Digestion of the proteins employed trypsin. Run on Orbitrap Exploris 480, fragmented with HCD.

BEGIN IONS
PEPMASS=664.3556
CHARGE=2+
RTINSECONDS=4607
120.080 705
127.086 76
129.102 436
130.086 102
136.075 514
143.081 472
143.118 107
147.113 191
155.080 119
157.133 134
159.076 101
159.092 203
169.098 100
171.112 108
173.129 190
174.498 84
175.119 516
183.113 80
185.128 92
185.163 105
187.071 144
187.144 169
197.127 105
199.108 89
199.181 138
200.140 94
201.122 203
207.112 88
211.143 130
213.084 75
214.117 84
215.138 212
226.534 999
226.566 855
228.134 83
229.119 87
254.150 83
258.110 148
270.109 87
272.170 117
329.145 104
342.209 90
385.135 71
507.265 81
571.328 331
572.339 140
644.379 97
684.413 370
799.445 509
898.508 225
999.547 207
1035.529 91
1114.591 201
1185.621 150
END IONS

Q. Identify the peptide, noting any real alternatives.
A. AAADTVDLPLWR
Probability: 99%

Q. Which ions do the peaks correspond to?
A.
175.119: y1
571.328: y4
684.413: y5
799.445: y6
898.508: y7
999.547: y8
1114.591: y9
1185.621: y10
143.081: b2
214.117: b3
329.145: b4
258.110: internal AAD
159.092: W immonium